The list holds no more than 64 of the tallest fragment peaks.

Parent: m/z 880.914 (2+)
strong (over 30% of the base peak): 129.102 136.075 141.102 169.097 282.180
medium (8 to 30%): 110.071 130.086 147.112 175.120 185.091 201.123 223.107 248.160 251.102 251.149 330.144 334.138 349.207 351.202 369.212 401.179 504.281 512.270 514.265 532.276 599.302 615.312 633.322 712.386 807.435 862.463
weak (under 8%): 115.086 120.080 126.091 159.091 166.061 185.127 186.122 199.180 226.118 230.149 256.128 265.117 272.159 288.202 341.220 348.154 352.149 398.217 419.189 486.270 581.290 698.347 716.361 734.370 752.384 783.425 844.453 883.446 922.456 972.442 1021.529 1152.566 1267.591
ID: KSDYDMVDYLNELR (confidence 90%)
PTMs: none; Molecular formula: C76H117N19O27S; Intensity explained: 12%; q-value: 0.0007; Protein: Importin subunit beta-1 (KPNB1, Q14974); Protein's organism: Homo sapiens; Precursor neutral mass: 1759.813 Da; Specificity: one end was not made by the enzyme; Residues the ladder does not order: K1-Y4, Y9-E12
Peak annotations: 175.120 is y1 +R, 288.202 is y2 +L, 807.435 is y6, 922.456 is y7 +D, 1021.529 is y8 +V, 1152.566 is y9 +M, 1267.591 is y10 +D, 514.265 is y4-17, 136.075 is Y immonium

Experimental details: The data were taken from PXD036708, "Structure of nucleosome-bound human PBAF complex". In terms of species, the sample is from Homo sapiens. Digestion protease: trypsin. MS/MS on Q Exactive, fragmentation by HCD.